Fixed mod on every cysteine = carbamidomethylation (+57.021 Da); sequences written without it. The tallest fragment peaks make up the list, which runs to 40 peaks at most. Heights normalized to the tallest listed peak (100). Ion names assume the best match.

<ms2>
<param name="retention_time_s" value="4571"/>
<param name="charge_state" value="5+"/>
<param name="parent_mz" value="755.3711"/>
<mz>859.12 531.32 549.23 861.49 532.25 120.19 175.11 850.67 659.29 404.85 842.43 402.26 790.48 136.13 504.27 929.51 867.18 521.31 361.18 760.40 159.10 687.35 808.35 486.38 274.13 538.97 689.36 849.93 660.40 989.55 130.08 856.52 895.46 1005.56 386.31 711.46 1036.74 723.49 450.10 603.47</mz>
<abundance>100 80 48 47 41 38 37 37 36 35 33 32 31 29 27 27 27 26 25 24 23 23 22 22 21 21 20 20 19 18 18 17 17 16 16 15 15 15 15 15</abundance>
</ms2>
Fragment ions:
y1 +R	175.11
y2 +V	274.13
y3 +Q	402.26
y4 +E	531.32
y5 +Q	659.29
y6 +T	760.40
b5	687.35
b7 +LE	929.51
b9^2 +FE	603.47
b17^2	1036.74
b27^3	1005.56
y16-18^2	842.43
b8^2 or y10^2	538.97
imm F	120.19
imm W	159.10
y5 M+1	660.40
Peptide call: TDRWQLEFEPTEAKKPDPLTGWAGSGDTQEQVR (confidence 0.90)
Modified residues: none; Molecular formula: C165H250N46O56; Precursor error: +1.7 ppm; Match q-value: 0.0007; Residues whose order the peaks leave open: T1-Q5, L6-E7, F8-E9, P10-D17, P18-D27

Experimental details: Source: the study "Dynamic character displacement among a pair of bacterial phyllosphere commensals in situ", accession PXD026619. Species in the dataset: Rhizobium sp. Leaf68 and Sphingomonas sp. Leaf257. The proteins underwent trypsin digestion. Spectra were acquired by HCD fragmentation; the instrument was Orbitrap Fusion. Low-resolution MS/MS; allow 0.5 m/z on fragment masses.